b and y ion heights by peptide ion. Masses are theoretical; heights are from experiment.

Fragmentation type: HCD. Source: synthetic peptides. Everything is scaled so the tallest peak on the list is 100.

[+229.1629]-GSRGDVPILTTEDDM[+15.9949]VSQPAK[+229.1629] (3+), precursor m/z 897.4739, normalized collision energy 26
272.686; 2 y3++
351.690; 17 b5++
376.276; 10 y1
401.224; 5 b6++
506.293; 5 b8++
544.366; 100 y3
562.835; 10 b9++
613.359; 9 b10++
663.883; 7 b11++
672.424; 14 y4
702.373; 3 b5
728.404; 16 b12++
759.456; 47 y5
785.917; 29 b13++
801.442; 10 b6
843.431; 38 b14++
858.525; 10 y6
916.949; 29 b15++
966.483; 60 b16++
1005.560; 10 y7
1009.999; 21 b17++
1074.028; 67 b18++
1120.587; 10 y8
1124.662; 3 b9
1225.710; 3 b10

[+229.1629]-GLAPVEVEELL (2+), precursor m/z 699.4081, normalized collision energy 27
132.102; 4 y1
245.186; 27 y2
374.229; 3 y3
400.276; 3 b2
471.313; 28 b3
503.271; 3 y4
667.434; 30 b5
796.477; 100 b6
895.545; 52 b7
1024.588; 19 b8
1153.630; 40 b9

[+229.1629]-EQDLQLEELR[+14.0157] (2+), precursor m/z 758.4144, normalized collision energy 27
189.135; 54 y1
302.219; 100 y2
359.213; 26 b1
431.261; 17 y3
487.271; 10 b2
560.304; 5 y4
602.298; 69 b3
673.388; 4 y5
715.382; 9 b4
801.446; 4 y6
843.441; 18 b5
914.531; 26 y7
956.525; 5 b6
1085.568; 8 b7
1214.610; 16 b8

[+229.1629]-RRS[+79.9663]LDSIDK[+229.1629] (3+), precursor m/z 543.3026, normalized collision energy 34
271.690; 43 b2++
376.276; 100 y1
386.271; 6 b1
469.245; 81 b5++
491.303; 40 y2
512.761; 11 b6++
569.303; 8 b7++
604.387; 20 y3
626.816; 10 b8++
691.419; 97 y4
806.446; 9 y5
919.530; 7 y6

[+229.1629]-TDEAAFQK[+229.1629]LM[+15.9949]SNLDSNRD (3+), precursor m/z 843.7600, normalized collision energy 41
290.146; 5 y2
331.218; 14 b1
404.189; 7 y3
446.245; 58 b2
491.221; 100 y4
575.287; 32 b3
606.248; 7 y5
646.325; 34 b4
675.377; 30 b8++
717.362; 38 b5
719.332; 5 y6
731.919; 12 b9++
833.375; 11 y7
864.430; 18 b6
920.407; 10 y8
992.489; 13 b7
1120.567; 2 b16++

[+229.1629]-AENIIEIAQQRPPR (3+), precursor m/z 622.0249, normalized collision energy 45
175.119; 26 y1
272.172; 5 y2
301.207; 12 b1
369.224; 31 y3
391.225; 1 y6++
426.744; 2 y7++
430.250; 26 b2
483.286; 6 y8++
525.326; 2 y4
544.293; 100 b3
604.349; 2 y10++
653.384; 1 y5
657.377; 62 b4
660.891; 1 y11++
717.912; 2 y12++
770.461; 19 b5
781.443; 2 y6
782.434; 2 y13++
845.478; 1 b13++
852.480; 4 y7
899.504; 24 b6
965.564; 4 y8
1012.588; 3 b7
1083.625; 2 b8
1094.607; 4 y9
1207.691; 4 y10

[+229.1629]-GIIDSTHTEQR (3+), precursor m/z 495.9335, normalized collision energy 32
175.119; 37 y1
303.178; 39 y2
335.667; 52 y5++
386.191; 11 y6++
400.276; 38 b2
429.707; 25 y7++
432.220; 20 y3
477.266; 14 b7++
513.360; 21 b3
527.790; 11 b8++
533.268; 100 y4
592.311; 8 b9++
628.387; 81 b4
656.341; 12 b10++
670.327; 46 y5
715.419; 29 b5
771.374; 9 y6
816.466; 38 b6
858.406; 6 y7
973.433; 7 y8

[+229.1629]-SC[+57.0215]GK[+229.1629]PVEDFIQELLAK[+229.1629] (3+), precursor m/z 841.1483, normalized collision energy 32
317.202; 4 b1
376.276; 31 y1
446.260; 15 b4++
447.313; 52 y2
465.795; 2 y6++
477.233; 2 b2
534.254; 1 b3
544.320; 9 b6++
560.397; 45 y3
608.842; 16 b7++
666.355; 100 b8++
673.481; 28 y4
739.889; 44 b9++
796.431; 47 b10++
802.524; 25 y5
815.966; 1 y12++
860.461; 36 b11++
891.512; 6 b4
924.982; 54 b12++
930.582; 26 y6
981.524; 35 b13++
1023.106; 2 y14++
1038.066; 17 b14++
1043.666; 6 y7
1073.585; 7 b15++
1087.633; 1 b6
1103.121; 2 y15++
1190.735; 16 y8
1305.762; 3 y9
1331.703; 2 b8
1434.804; 2 y10
1478.771; 2 b9
1591.855; 2 b10
1630.925; 2 y12

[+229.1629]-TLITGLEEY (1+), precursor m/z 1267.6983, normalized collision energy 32
182.081; 1 y1
331.218; 33 b1
444.302; 88 b2
557.386; 100 b3
658.434; 55 b4
711.320; 2 y6
715.455; 66 b5
828.539; 53 b6
957.582; 61 b7
1086.624; 43 b8

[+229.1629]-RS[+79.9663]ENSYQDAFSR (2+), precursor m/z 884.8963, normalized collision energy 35
175.119; 30 y1
262.151; 6 y2
386.271; 34 b1
409.219; 5 y3
480.257; 100 y4
595.283; 5 y5
645.272; 6 b8++
680.790; 3 b9++
723.342; 3 y6
797.840; 1 b11++
886.405; 4 y7
973.437; 4 y8
1087.480; 6 y9
1216.523; 6 y10
1289.536; 2 b8

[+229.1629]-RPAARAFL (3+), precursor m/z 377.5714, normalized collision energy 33
132.102; 74 y1
193.639; 100 b1++
277.684; 8 b3++
279.170; 26 y2
313.203; 16 b4++
373.221; 21 y7++
386.271; 18 b1
391.253; 8 b5++
426.772; 8 b6++
500.306; 3 b7++
506.309; 16 y4
577.346; 47 y5
625.398; 5 b4
648.383; 37 y6
745.436; 68 y7

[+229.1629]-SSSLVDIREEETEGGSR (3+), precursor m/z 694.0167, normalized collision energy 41
175.119; 43 y1
262.151; 3 y2
317.202; 13 b1
319.172; 3 y3
376.194; 28 y4
404.234; 11 b2
491.266; 30 b3
505.237; 6 y5
544.319; 2 b8++
575.260; 4 y10++
604.350; 38 b4
606.284; 16 y6
631.802; 100 y11++
673.362; 5 b10++
703.419; 16 b5
735.327; 13 y7
737.883; 3 b11++
788.407; 4 b12++
818.446; 68 b6
852.928; 4 b13++
864.369; 11 y8
882.424; 5 y16++
953.466; 4 b16++
993.412; 21 y9

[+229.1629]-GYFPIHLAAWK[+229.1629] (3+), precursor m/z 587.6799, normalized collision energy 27
376.276; 19 y1
450.255; 1 b2
472.763; 100 b6++
477.790; 21 y6++
529.305; 51 b7++
562.355; 33 y2
564.824; 52 b8++
582.858; 1 y8++
597.323; 10 b3
600.342; 39 b9++
633.392; 34 y3
693.382; 3 b10++
694.376; 2 b4
704.429; 45 y4
807.460; 30 b5
817.513; 18 y5
944.519; 2 b6
954.572; 2 y6